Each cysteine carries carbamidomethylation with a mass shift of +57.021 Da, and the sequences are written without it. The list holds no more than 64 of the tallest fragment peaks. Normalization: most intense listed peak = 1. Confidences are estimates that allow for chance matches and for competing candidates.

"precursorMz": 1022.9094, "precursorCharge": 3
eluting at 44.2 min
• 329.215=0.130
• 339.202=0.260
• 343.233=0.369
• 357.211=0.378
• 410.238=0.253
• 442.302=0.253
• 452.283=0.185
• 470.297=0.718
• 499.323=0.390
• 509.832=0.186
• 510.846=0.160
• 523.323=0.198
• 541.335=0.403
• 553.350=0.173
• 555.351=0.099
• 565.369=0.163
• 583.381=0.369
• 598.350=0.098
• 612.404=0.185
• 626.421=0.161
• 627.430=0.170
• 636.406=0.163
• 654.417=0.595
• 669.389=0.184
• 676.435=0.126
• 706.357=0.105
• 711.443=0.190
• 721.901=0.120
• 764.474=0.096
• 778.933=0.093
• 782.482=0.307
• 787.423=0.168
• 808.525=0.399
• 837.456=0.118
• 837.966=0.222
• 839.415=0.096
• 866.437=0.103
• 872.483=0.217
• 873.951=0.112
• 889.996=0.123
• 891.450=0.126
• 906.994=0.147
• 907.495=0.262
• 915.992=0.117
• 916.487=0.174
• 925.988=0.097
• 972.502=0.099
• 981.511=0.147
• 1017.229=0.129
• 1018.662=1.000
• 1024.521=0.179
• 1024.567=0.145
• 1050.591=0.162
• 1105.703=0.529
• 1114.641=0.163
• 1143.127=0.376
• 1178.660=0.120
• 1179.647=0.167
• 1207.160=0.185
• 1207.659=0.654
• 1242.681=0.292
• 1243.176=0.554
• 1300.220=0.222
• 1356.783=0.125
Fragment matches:
- 1018.66: y_10
- 470.30: b_5
- 654.42: b_7
- 1243.18: y_27++ M+1
- 1105.70: y_11
- 808.53: y_8
- 499.32: y_5
- 357.21: b_4
- 1143.13: y_24++
- 343.23: y_3
- 583.38: b_6
- 782.48: b_9
- 1242.68: y_27++
- 907.50: b_21-H2O++ M+1
- 339.20: b_4-H2O
- 442.30: y_4
- 872.48: b_20++
- 711.44: b_8
- 509.83: y_10++
- 452.28: b_5-H2O
- 612.40: y_6
- 1207.16: y_26++
- 916.49: b_21++ M+1
- 553.35: y_11++
- 787.42: b_18++
- 565.37: b_6-H2O
- 636.41: b_7-H2O
- 1114.64: y_23++
- 1050.59: y_21++
- 626.42: a_7
- 906.99: b_21-H2O++
- 981.51: b_22++
- 329.22: a_4
- 1017.23: precursor-NH3+++
- 890.00: y_18++
- 721.90: b_17++
- 1178.66: y_25++
- 915.99: b_21++
- 972.50: b_22-H2O++
- 764.47: b_9-H2O
Sequence: GISVIIAGAGGAAHLPGMVASMSPLPVIGVPVK
Chance of being right: 0.99
Theoretical neutral mass: 3065.7134 Da
Share of listed intensity explained: 72%
Backbone bonds with an ion: 20 of 32
Protein: N5-carboxyaminoimidazole ribonucleotide mutase (purE, A0A444VWL5)
Measured neutral mass: 3065.706 Da

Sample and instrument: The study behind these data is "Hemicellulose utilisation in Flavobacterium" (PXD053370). Species of origin: Flavobacterium sp. F52. Recorded for this sample: strain: DSM2064 (UW101); material: whole cells; medium: minimal A medium with xyloglucan. The protease here was trypsin. Analysis was carried out on Orbitrap Fusion.